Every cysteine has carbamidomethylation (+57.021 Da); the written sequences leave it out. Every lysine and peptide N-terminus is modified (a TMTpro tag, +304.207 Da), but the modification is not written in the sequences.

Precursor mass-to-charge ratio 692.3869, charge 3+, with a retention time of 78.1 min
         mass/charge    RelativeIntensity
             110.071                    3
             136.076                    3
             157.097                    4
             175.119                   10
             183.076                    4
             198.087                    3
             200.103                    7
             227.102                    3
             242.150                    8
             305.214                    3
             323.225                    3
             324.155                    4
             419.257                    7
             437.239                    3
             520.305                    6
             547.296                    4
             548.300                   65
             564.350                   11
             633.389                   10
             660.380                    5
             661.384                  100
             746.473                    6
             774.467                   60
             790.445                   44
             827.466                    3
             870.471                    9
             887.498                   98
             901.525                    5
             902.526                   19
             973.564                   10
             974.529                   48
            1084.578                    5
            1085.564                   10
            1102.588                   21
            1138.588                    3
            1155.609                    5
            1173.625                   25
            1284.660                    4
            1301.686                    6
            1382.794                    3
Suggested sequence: NELLQAQSPPELYLR
Conf.: 0.99
Elemental formula: C87[13C]7H152N22[15N]2O28; Calculated mass: 2074.1383 Da; Mass error: +0.3 ppm; Intensity explained: 93%; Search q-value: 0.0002; From protein: BAG family molecular chaperone regulator 5 (Bag5, Q5QJC9); Residues: 291-305; Organism: Rattus norvegicus; Observed mass: 2074.139 Da
Annotation: 661.384 (b3), 887.498 (y7), 548.300 (b2), 774.467 (b4), 974.529 (y8), 790.445 (y6), 1173.625 (y10), 1102.588 (y9), 902.526 (b5), 564.350 (y4), 973.564 (b6), 1085.564 (y9-NH3), 175.119 (y1), 633.389 (a3), 870.471 (y7-NH3), 242.150 (int(LQ)), 419.257 (b1), 200.103 (int(QA)), 1301.686 (y11), 520.305 (a2), 746.473 (a4), 1155.609 (y10-H2O), 1284.660 (y11-NH3), 324.155 (int(PPE)), 437.239 (int(PPEL)), 136.076 (Y immonium), 227.102 (int(PE)), 305.214 (tag ion)

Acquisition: The sample was sourced from Rattus norvegicus. Recorded for this sample: material: hippocampus; time: aged (70 weeks old at start); tmt mix: ethanol gavage and water gavage rats; fraction: 24. The digesting enzyme was trypsin. Instrument of acquisition: Q Exactive HF.